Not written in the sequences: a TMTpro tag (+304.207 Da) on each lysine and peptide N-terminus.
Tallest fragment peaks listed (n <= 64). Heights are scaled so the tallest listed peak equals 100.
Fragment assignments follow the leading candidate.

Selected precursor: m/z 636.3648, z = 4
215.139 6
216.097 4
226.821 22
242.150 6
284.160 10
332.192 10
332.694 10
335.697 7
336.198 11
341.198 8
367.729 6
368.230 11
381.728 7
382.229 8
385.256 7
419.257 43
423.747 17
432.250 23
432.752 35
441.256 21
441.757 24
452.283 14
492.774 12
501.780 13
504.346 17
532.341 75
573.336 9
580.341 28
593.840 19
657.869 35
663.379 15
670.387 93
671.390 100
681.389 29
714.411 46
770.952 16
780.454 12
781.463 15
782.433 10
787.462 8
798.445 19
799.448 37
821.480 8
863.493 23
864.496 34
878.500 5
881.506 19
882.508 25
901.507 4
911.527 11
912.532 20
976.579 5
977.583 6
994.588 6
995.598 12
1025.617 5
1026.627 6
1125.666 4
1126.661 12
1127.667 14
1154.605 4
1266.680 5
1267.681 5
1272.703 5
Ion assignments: {"419.26": "b1", "441.76": "y4-NH3²⁺", "504.35": "a2", "532.34": "b2", "593.84": "y7²⁺", "657.87": "y8²⁺", "714.41": "y9²⁺", "770.95": "y10²⁺", "787.46": "b5", "821.48": "y11²⁺", "878.50": "y12²⁺", "882.51": "y4-NH3", "901.51": "b6"}
Top hit: NIPGTNTLLQSLSEYRK - 99%
PTMs: only the fixed ones
Chemical formula: C100[13C]14H190N26[15N]4O34
Calculated monoisotopic mass: 2541.4412 Da
Backbone bonds with an ion: 8 of 16
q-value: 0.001
From protein: Phosphatidate phosphatase APP1 catalytic domain-containing protein (Bd1034, Q6MP33)
Location: 64-80
Neutral mass: 2541.430 Da

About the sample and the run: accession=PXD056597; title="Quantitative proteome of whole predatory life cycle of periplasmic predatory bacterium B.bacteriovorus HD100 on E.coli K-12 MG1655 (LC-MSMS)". The sample material stems from Bdellovibrio bacteriovorus HD100. Conditions of this sample: strain: HD100 and K-12 MG1655; material: cell pellet; genotype: wild type; medium: Ca/HEPES buffer. The digesting enzyme was trypsin. Recorded on Orbitrap Fusion Lumos.